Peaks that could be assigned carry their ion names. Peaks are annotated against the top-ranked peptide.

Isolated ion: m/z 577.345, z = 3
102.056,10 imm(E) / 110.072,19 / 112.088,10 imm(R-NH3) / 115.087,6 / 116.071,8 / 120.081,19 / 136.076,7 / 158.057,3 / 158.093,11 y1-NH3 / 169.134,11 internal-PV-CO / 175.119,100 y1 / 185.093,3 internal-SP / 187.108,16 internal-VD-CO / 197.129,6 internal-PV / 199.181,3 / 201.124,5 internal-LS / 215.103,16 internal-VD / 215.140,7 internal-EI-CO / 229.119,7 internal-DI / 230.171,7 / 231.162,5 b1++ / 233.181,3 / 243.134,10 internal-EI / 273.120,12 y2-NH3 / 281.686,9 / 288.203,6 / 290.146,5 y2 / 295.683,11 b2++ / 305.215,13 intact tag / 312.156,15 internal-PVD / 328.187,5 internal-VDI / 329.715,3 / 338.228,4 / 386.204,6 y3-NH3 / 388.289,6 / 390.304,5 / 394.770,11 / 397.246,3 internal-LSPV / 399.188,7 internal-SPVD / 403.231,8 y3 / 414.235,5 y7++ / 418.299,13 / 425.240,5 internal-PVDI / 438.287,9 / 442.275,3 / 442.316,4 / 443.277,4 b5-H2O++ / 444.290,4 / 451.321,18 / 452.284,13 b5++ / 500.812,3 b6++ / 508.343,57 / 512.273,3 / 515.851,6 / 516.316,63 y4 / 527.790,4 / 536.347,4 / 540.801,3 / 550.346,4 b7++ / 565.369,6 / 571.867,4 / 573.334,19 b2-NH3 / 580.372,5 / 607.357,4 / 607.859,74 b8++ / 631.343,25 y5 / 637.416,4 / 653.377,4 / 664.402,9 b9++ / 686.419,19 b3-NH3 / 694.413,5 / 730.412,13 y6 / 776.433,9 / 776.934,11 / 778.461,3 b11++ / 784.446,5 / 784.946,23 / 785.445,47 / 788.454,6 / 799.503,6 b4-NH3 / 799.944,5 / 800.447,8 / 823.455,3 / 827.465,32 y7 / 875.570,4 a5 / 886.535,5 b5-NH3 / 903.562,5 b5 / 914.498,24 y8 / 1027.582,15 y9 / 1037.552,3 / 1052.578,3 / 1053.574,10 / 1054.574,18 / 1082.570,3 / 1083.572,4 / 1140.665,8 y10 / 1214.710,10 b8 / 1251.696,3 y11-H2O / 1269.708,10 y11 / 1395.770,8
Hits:
- (tmtpro)-REILSPVDIIDR	99%
Modifications: a TMTpro tag on the N-terminus
Molecular formula: C70[13C]7H133N19[15N]2O23
Matched intensity: 61%
Bond coverage: 11 of 11
From protein: Phospholipid phosphatase 3 (Plpp3, Q99JY8)
Residues whose order the peaks leave open: none

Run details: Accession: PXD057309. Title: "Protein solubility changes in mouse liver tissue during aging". Derived from Mus musculus. Liver fractions run on short gels, in-gel trypsin digestion, TMT 18-plex labelling, pooled, basic pH reverse-phase offline fractionation, nano C18 acidic LC-MS/MS (90 min) in data-dependent HCD mode. Experimental condition: run type: fraction series; material: liver; fraction: 40. Cleavage enzyme: trypsin. Recorded with HCD fragmentation (instrument: Orbitrap Exploris 480).